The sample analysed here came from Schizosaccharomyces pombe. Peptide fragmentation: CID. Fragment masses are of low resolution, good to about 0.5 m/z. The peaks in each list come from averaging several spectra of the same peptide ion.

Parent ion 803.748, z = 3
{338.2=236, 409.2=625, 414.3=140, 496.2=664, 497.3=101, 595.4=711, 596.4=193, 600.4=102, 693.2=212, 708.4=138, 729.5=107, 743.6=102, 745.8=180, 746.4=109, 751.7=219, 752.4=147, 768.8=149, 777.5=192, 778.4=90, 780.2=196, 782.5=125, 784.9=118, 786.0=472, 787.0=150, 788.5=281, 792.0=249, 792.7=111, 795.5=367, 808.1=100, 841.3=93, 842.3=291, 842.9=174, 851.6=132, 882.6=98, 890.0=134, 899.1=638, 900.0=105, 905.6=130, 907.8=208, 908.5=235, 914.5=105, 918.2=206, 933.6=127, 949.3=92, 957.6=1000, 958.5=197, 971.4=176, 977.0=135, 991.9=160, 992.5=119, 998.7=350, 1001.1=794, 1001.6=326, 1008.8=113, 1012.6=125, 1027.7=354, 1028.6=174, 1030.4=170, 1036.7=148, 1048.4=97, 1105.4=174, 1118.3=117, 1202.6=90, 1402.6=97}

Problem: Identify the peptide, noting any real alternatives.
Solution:
1. SINVWESDVGDSLVLSLVSAYR (firm)

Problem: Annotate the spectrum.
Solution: y2 = 338.2, y3 = 409.2, b4 = 414.3, y4 = 496.2, y4 isotope = 497.3, y5 = 595.4, y5 isotope = 596.4, b5 = 600.4, y6 = 708.4, b6 = 729.5, b14++ = 751.7, y7 = 795.5, b15++ = 808.1, b16++ = 851.6, b17-H2O++ = 899.1, y17++ = 905.6, y8 = 908.5, b18++ = 957.6, y18++ = 998.7, b19++ = 1001.1, b20-H2O++ = 1027.7, b9 = 1030.4, b20++ = 1036.7, y20++ = 1105.4, b21++ = 1118.3, b11 = 1202.6, b13 = 1402.6

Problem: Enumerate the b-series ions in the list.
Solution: b4, b5, b6, b9, b11, b13, b14, b15, b16, b18, b19, b20 and b21.